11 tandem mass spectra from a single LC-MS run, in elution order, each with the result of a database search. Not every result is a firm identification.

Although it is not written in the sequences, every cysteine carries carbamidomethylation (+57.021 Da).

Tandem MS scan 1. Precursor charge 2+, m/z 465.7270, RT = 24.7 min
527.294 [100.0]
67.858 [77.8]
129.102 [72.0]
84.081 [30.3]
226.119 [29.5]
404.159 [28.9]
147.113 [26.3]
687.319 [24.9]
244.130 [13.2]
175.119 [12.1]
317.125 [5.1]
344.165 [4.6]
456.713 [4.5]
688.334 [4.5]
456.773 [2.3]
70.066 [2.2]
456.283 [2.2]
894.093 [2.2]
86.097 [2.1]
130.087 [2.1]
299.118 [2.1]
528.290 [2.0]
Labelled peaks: y1 175.119, y5 527.294, y6 687.319, y6 2+ 344.165, b2 244.130, b3 404.159, b2-H2O 226.119, imm. P 70.066, imm. K-NH3 84.081
Putative peptide: DKCPGTPR
Conf.: 0.90

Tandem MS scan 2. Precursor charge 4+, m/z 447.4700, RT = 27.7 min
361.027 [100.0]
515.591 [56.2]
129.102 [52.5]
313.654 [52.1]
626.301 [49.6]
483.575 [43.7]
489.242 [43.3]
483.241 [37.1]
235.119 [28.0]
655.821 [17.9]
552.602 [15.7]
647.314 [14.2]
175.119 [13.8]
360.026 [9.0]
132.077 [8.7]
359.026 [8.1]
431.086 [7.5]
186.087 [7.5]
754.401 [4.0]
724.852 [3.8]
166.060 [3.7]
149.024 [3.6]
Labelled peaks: y1 175.119, y4 489.242, y5 626.301, y5 2+ 313.654, y6 754.401, y11 2+ 655.821, y12 3+ 483.241, y13 3+ 515.591, y11-NH3 2+ 647.314, internal GQ 186.087, internal PH 235.119, y12 3+ M+1 483.575
Putative peptide: GGQPHQDDVVKHGQER
Conf.: 0.90

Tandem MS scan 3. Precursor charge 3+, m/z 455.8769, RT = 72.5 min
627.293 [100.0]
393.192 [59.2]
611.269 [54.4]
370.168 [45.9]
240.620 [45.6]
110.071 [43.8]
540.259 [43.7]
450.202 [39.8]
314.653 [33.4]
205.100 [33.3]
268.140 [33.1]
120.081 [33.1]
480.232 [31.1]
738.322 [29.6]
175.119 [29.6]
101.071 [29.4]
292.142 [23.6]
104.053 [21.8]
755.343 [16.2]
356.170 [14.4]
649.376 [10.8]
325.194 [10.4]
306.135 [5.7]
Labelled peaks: y1 175.119, y3 393.192, y4 540.259, y5 627.293, y6 755.343, b3 2+ 205.100, b4 480.232, b4 2+ 240.620, b5 611.269, b5 2+ 306.135, b6 2+ 370.168, y6-NH3 738.322, p-NH3 3+ 450.202, imm. Q 101.071, imm. M 104.053, imm. H 110.071, imm. F 120.081
Putative peptide: HRDAMQSFSMR
Conf.: 0.99

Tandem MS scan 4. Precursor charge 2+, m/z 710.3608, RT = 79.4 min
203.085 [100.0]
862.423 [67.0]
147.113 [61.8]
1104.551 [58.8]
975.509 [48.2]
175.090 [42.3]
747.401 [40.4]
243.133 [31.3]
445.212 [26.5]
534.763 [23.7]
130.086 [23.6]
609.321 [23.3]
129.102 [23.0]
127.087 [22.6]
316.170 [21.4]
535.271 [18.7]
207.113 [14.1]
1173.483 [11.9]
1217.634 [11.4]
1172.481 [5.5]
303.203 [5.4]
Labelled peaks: y1 147.113, y7 747.401, y8 862.423, y9 975.509, y10 1104.551, y11 1217.634, y11 2+ 609.321, b2 203.085, b3 316.170, b4 445.212, y1-H2O 129.102, y1-NH3 130.086, a2 175.090, internal IE 243.133
Putative peptide: AMIELDGTENKAK
Conf.: 0.99

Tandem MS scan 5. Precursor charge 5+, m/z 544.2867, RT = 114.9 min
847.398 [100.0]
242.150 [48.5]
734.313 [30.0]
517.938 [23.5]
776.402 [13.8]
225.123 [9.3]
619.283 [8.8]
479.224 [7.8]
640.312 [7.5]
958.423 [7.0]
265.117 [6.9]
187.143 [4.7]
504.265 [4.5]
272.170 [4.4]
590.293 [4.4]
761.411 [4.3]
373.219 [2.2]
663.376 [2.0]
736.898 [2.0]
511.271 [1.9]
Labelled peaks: y4 511.271, y5 640.312, y10 2+ 590.293, y13 2+ 776.402, y13 3+ 517.938, b6 761.411
Putative peptide: KKEFVEIYEPFKPQQSVEQAHR
Conf.: 0.60
Further peaks fit a co-eluting peptide: LQLDDMTPR, 2+, precursor 544.77. Ions: b2 242.150, y2 272.170, y3 373.219, y5 619.283, y6 734.313, y7 847.398

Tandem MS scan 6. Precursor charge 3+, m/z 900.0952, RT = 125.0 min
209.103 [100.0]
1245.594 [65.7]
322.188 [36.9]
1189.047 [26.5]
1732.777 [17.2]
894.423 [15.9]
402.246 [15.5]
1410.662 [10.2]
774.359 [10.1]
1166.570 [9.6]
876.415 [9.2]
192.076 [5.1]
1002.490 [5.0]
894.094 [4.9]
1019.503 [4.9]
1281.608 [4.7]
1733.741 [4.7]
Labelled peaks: y3 402.246, y10 1019.503, y11 1166.570, y12 1281.608, y13 1410.662, y14 2+ 774.359, y19 2+ 1002.490, y22 2+ 1189.047, y23 2+ 1245.594, y24 3+ 876.415, b2 209.103, b3 322.188, p-H2O 3+ 894.094, p-NH3 3+ 894.423
Putative peptide: AHLEEDAGKSLHEDFSGSTGIDLNR
Conf.: 0.90

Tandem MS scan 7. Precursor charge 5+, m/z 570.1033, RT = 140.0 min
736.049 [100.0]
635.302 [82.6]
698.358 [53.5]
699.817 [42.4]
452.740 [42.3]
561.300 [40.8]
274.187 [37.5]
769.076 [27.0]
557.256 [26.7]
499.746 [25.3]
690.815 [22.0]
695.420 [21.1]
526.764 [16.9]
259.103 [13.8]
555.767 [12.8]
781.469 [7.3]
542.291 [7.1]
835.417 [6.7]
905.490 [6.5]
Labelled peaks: y2 274.187, y5 561.300, y6 698.358, y7 835.417, y8 2+ 499.746, y9 2+ 557.256, y11 2+ 635.302, y12 2+ 699.817, y20 3+ 736.049, y21 3+ 769.076, b6 542.291, y12-H2O 2+ 690.815, internal SGN 259.103
Putative peptide: VASGNLVTARPIGVLEGVDYHHTGEVR
Conf.: 0.90

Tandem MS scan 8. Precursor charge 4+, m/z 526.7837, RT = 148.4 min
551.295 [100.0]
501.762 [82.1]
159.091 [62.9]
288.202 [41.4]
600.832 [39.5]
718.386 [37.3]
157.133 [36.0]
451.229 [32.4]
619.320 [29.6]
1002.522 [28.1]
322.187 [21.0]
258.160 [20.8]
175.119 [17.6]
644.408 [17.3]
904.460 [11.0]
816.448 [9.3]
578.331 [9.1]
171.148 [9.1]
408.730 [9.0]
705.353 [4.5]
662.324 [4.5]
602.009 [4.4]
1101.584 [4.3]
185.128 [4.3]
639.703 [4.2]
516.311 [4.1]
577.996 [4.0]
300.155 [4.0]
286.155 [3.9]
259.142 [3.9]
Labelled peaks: y1 175.119, y2 288.202, y4 516.311, y5 644.408, y7 816.448, y7 2+ 408.730, y9 1002.522, y9 2+ 501.762, y10 1101.584, y10 2+ 551.295, y11 2+ 600.832, b2 185.128, b3 322.187, b4 451.229, b6 619.320, b7 718.386, b8 904.460, a2 157.133, internal VW-CO 258.160, internal VW 286.155, imm. W 159.091
Putative peptide: ALHEPAVWVVGEGDKVELR
Conf.: 0.99

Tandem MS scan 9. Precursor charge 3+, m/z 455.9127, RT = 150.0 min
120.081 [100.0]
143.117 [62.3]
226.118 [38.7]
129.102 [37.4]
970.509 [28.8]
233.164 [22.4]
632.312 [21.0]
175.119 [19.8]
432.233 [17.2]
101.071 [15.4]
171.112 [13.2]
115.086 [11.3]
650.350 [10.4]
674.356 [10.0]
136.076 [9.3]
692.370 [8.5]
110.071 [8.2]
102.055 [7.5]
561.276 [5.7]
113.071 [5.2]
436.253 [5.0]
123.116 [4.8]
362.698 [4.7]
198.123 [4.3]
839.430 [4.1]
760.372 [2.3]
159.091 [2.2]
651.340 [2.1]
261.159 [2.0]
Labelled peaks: y1 175.119, y3 432.233, y4 561.276, y5 632.312, y6 760.372, y8 970.509, b2 171.112, a2 143.117, internal IPQP 436.253, imm. Q 101.071, imm. E 102.055, imm. W 159.091
Putative peptide: GIPQPLQAEAWR
Conf.: 0.99

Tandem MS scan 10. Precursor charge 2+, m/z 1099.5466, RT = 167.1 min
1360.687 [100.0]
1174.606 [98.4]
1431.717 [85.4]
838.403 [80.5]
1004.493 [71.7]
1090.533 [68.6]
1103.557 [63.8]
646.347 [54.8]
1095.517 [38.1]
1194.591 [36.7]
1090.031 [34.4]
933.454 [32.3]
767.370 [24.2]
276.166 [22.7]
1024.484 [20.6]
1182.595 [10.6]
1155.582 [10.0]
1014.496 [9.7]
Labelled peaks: y2 276.166, y5 646.347, y8 933.454, y9 1004.493, y10 1103.557, y11 1174.606, y12 1360.687, y13 1431.717, y19 2+ 1014.496, b8 767.370, b9 838.403, b10 1024.484, b11 1095.517, b12 1194.591, p-H2O 2+ 1090.533
Putative peptide: AVSIGDSHAWAVATADQLETR
Conf.: 0.45
Close rivals: AVSLGDSHAWAVATADQLETR (confidence 0.45)
Leucine and isoleucine cannot be told apart here.

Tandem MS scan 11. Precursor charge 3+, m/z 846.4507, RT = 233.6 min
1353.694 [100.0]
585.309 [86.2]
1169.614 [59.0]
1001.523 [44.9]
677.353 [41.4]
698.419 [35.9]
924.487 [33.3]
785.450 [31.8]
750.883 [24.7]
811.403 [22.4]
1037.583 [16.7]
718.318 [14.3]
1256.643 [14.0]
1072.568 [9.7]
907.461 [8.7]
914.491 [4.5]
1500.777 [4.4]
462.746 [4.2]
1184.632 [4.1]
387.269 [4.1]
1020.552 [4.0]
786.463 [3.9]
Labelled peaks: y3 387.269, y6 698.419, y7 785.450, y8 914.491, y9 1001.523, y10 1072.568, y11 1169.614, y11 2+ 585.309, y12 1256.643, y13 1353.694, y13 2+ 677.353, y14 1500.777, y14 2+ 750.883, b8 811.403, b9 924.487, b11 1184.632, b9-NH3 907.461, b10-NH3 1020.552
Putative peptide: NAGQQALQLLFPSPASESPVDLVR
Conf.: 0.99

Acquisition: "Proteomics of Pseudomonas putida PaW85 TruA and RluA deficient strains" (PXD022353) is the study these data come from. Species: Pseudomonas putida KT2440. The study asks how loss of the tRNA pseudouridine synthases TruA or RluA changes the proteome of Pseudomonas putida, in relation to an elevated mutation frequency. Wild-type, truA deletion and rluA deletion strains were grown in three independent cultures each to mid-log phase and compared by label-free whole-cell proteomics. Recorded for this sample: strain: PaW85 (KT2440 isogenic); material: whole cells; genotype: truA deletion; medium: M9 glucose + casamino acids; time: mid-log phase. Proteins were subjected to digestion with trypsin. Spectrometer: LTQ Orbitrap XL.